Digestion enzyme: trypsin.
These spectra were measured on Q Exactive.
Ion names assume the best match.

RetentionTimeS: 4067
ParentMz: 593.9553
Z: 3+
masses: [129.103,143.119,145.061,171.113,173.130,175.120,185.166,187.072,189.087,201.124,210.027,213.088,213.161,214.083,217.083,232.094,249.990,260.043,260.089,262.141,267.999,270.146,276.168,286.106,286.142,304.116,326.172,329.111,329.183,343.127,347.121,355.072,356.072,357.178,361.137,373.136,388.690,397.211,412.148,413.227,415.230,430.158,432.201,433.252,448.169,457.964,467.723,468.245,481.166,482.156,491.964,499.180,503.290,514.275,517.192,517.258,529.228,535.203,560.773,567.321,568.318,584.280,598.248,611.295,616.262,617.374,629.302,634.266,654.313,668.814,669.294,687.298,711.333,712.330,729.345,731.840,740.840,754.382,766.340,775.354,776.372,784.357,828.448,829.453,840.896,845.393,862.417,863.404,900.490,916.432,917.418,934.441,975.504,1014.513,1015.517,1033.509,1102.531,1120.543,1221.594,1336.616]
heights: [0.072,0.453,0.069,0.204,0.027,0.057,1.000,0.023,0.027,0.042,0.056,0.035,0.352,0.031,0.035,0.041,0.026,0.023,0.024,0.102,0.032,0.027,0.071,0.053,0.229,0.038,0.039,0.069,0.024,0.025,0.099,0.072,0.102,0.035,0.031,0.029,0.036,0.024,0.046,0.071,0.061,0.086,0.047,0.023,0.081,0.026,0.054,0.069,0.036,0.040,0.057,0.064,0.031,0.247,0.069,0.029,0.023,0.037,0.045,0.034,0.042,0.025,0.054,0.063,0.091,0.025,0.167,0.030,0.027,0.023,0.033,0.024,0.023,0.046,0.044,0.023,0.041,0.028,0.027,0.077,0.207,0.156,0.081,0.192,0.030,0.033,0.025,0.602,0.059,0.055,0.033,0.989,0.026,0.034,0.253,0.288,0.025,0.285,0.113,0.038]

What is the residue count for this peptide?
The peptide is 17 residues long.

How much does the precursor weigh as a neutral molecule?
The m/z less the proton mass (1.00728), all multiplied by 3, is 1778.844 Da.

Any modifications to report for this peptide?
No, nothing to report.

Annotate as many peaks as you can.
y1 +R at 175.12, y2 +T at 276.17, y3 +H at 413.23, y4 +T at 514.28, y5 +D at 629.30, y6 +F at 776.37, y6^2 at 388.69, y7 +S at 863.40, y8 +A at 934.44, y8^2 at 467.72, y9 +V at 1033.51, y9^2 at 517.26, y10 +S at 1120.54, y10^2 at 560.77, y11 +T at 1221.59, y11^2 at 611.30, y12 +D at 1336.62, y12^2 at 668.81, y13^2 +S at 712.33, y14^2 +G at 740.84, y15^2 +S at 784.36, y16^2 +L at 840.90, b2 +VL at 213.16, y7-H2O at 845.39, y8-H2O at 916.43, y8-NH3 at 917.42, y10-H2O at 1102.53, y14-H2O^2 at 731.84, y15-H2O^2 at 775.35, b8-H2O at 729.35, a2 at 185.17, int(SG) at 145.06, int(LS-CO) at 173.13, int(TS) at 189.09, int(LS) at 201.12, int(SGS-H2O) at 214.08, int(DT) at 217.08, int(SGS) at 232.09, int(GSD) at 260.09, int(SDT-H2O) at 286.11, int(SDT) at 304.12, int(SGSD) at 347.12, int(GSDT) at 361.14

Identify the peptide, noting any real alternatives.
VLSGSDTSVASFDTHTR
Confidence in the match: 0.99
Likely co-fragmented peptide: AVDAPDIAAVKD [z=2] - b2 at 171.11, y2 at 262.14, b3 at 286.14, b4 at 357.18, y8 at 828.45, y10 at 1014.51